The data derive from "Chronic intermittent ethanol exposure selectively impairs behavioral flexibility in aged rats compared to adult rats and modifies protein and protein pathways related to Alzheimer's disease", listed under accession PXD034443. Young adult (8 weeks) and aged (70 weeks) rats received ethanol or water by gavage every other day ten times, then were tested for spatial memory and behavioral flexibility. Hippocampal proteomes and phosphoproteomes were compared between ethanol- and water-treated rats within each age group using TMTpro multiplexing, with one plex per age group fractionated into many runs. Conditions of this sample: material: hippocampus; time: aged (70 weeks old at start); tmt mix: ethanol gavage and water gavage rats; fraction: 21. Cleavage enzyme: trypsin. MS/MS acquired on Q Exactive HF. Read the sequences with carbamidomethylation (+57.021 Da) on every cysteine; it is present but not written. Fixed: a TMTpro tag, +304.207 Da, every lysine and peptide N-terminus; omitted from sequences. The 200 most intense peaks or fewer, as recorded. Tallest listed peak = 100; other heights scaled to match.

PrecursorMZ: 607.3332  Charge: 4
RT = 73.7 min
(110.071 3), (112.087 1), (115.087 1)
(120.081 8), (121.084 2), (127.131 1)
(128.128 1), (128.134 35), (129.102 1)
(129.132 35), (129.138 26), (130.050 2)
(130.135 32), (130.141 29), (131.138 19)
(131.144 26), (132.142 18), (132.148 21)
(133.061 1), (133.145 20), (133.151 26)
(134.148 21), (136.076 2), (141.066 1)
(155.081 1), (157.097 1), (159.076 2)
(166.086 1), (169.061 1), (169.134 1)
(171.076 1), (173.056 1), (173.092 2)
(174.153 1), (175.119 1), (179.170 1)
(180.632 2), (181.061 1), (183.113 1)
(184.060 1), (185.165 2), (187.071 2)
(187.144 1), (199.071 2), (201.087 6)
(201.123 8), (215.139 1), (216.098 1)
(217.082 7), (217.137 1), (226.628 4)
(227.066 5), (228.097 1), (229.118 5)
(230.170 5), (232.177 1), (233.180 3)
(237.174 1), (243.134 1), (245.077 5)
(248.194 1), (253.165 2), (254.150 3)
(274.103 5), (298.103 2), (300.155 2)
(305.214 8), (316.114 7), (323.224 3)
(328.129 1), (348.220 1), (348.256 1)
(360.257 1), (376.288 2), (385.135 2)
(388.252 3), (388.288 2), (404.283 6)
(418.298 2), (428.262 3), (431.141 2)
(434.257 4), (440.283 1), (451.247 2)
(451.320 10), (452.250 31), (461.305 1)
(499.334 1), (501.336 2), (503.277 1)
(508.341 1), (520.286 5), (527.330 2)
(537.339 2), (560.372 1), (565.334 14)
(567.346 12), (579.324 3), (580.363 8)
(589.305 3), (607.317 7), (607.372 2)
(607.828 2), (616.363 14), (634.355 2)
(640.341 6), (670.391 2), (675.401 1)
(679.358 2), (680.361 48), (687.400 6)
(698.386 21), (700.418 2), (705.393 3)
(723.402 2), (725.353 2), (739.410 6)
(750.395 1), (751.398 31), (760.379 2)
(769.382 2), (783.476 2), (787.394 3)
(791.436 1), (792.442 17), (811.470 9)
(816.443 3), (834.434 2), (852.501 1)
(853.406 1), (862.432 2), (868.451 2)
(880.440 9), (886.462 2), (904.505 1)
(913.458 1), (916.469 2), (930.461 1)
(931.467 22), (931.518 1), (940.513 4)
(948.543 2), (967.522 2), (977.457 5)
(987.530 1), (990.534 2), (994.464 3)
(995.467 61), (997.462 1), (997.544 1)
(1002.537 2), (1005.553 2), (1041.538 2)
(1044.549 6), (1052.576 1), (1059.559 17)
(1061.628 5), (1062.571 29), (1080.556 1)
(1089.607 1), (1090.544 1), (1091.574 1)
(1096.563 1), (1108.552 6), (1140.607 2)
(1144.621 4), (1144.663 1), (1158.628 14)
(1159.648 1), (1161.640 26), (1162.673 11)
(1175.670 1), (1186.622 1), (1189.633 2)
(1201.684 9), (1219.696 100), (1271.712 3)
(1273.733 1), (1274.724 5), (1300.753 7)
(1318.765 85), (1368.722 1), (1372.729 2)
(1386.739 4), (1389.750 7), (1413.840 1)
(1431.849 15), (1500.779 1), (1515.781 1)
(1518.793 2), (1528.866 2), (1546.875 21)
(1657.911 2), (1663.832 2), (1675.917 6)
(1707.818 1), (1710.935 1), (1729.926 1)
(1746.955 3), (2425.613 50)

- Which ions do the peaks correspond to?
  * 451.320 = y1
* 580.363 = y2
* 792.442 = y4
* 948.543 = y5
* 1061.628 = y6
* 1162.673 = y7
* 1219.696 = y8
* 1318.765 = y9
* 1431.849 = y10
* 1546.875 = y11
* 1675.917 = y12
* 1746.955 = y13
* 452.250 = b1
* 565.334 = b2
* 680.361 = b3
* 751.398 = b4
* 880.440 = b5
* 995.467 = b6
* 1108.552 = b7
* 931.518 = y5-NH3
* 1144.663 = y7-H2O
* 1201.684 = y8-H2O
* 1300.753 = y9-H2O
* 1413.840 = y10-H2O
* 1528.866 = y11-H2O
* 1657.911 = y12-H2O
* 1729.926 = y13-NH3
* 501.336 = b2-CH4SO
* 616.363 = b3-CH4SO
* 687.400 = b4-CH4SO
* 816.443 = b5-CH4SO
* 862.432 = b5-H2O
* 931.467 = b6-CH4SO
* 977.457 = b6-H2O
* 1044.549 = b7-CH4SO
* 1090.544 = b7-H2O
* 537.339 = a2
* 723.402 = a4
* 1080.556 = a7
* 129.102 = VG-CO internal
* 141.066 = GT-H2O internal
* 157.097 = VG internal
* 159.076 = GT internal
* 173.092 = AE-CO internal
* 187.071 = DA internal
* 187.144 = TL-CO internal
* 201.087 = AE internal
* 201.123 = LD-CO internal
* 215.139 = TL internal
* 217.082 = ED-CO internal
* 227.066 = ED-H2O internal
* 229.118 = LD internal
* 245.077 = ED internal
* 298.103 = DAE-H2O internal
* 300.155 = LDA internal
* 316.114 = DAE internal
* 428.262 = GTLR internal
* 431.141 = DAED internal
* 112.087 = R-NH3 immonium
* 305.214 = tag ion
* 127.131 = reporter
* 128.128 = reporter
* 128.134 = reporter
* 129.132 = reporter
* 129.138 = reporter
* 130.135 = reporter
* 130.141 = reporter
* 131.138 = reporter
* 131.144 = reporter
* 132.142 = reporter
* 132.148 = reporter
* 133.145 = reporter
* 133.151 = reporter
* 134.148 = reporter

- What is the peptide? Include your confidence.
  M[+15.9949]LDAEDIVGTLRPDEK (0.99)

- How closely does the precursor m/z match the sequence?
  The calculated value is m/z 607.3328, and the resulting error is +0.7 ppm.

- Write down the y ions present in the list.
  y1, y2, y4, y5, y6, y7, y8, y9, y10, y11, y12 and y13.